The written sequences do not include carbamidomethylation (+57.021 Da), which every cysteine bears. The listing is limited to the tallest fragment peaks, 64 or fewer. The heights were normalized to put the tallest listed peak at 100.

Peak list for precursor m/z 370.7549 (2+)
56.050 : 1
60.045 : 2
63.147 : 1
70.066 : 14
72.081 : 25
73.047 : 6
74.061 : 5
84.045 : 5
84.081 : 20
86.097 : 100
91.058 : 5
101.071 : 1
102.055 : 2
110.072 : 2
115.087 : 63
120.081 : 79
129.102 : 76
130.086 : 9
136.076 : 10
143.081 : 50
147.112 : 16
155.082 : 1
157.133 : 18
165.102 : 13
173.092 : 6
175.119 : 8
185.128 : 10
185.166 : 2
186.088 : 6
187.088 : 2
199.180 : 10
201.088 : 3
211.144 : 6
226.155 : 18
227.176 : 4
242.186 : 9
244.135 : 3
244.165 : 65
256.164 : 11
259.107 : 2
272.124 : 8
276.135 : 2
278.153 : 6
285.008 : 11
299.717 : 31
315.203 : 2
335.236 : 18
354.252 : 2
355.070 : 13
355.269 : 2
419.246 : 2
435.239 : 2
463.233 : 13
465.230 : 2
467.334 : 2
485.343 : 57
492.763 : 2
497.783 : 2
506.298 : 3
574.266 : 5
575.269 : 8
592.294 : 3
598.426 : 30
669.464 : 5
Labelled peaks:
y1 147.112
y2 244.165
y4 485.343
y5 598.426
y5 2+ 299.717
y6 669.464
y6 2+ 335.236
b2 143.081
b3 256.164
y1-H2O 129.102
y1-NH3 130.086
y2-H2O 226.155
y3-H2O 354.252
y4-H2O 467.334
a2 115.087
int(AI-CO) 157.133
int(AI) 185.128
int(IL-CO) 199.180
int(IL) 227.176
int(LK) 242.186
int(ILK) 355.269
imm P 70.066
imm K-NH3 84.081
imm L/I 86.097
Leading candidate: AAILKPK 0.95
PTMs: none | Formula: C35H65N9O8 | Error: -0.5 ppm | Explained intensity: 70% | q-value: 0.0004 | Observed mass: 739.495 Da

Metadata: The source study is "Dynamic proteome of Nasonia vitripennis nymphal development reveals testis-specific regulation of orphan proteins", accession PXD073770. Source species: Nasonia vitripennis. Cleavage enzyme: trypsin. The peptides were measured on Q Exactive HF.